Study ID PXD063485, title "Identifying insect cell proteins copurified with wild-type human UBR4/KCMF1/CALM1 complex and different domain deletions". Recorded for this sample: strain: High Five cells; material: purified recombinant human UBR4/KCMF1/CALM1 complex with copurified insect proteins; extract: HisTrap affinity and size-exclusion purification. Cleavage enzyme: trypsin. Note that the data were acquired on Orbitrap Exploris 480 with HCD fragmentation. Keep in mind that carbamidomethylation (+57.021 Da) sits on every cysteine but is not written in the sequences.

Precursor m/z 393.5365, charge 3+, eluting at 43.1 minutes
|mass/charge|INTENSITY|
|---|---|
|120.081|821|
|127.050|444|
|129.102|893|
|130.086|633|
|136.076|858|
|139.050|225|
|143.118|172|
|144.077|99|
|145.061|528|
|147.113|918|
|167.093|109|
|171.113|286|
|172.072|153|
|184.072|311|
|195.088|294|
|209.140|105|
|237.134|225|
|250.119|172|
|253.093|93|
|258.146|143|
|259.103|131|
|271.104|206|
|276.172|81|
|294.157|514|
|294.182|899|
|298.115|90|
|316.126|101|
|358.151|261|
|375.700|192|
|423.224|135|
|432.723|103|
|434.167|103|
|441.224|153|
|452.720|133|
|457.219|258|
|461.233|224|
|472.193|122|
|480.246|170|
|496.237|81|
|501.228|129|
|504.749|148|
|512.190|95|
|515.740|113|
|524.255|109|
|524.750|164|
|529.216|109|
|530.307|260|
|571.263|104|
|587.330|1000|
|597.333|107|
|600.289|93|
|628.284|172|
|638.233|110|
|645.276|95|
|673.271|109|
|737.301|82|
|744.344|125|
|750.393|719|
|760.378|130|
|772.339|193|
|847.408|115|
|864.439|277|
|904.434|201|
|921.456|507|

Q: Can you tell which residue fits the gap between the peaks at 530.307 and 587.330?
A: The gap equals 57.023 and corresponds to glycine (G), which has a residue mass of 57.021.

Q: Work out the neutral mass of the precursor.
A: Evaluating 3 × (m/z − 1.00728) gives 1177.588 Da.

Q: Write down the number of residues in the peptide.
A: The peptide has 11 residues.

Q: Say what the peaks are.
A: 147.113 [y1+ +K]; 294.182 [y2+ +F]; 530.307 [y4+ +HV]; 587.330 [y5+ +G]; 750.393 [y6+ +Y]; 375.700 [y6++]; 864.439 [y7+ +N]; 432.723 [y7++]; 921.456 [y8+ +G]; 461.233 [y8++]; 504.749 [y9++ +S]; 171.113 [b2+ +IG]; 258.146 [b3+ +S]; 129.102 [y1-H2O+]; 130.086 [y1-NH3+]; 276.172 [y2-H2O+]; 847.408 [y7-NH3+]; 904.434 [y8-NH3+]; 452.720 [y8-NH3++]; 496.237 [y9-NH3++]; 524.255 [y10-H2O++]; 524.750 [y10-NH3++]; 143.118 [a2+]; 127.050 [int(GS-H2O)]; 144.077 [int(GN-CO)]; 145.061 [int(GS)]; 167.093 [int(GH-CO)]; 172.072 [int(GN)]; 195.088 [int(GH)]; 209.140 [int(HV-CO)]; 237.134 [int(HV)]; 259.103 [int(SGN)]; 294.157 [int(GHV)]; 316.126 [int(GSGN)]; 358.151 [int(YGH)]; 441.224 [int(GHVF)]; 457.219 [int(YGHV)]; 472.193 [int(NYGH)]; 120.081 [immonium F]; 136.076 [immonium Y]

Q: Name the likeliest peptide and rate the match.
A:
- IGSGNYGHVFK 0.99

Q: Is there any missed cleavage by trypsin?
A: There are none.

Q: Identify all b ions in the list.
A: b2 and b3.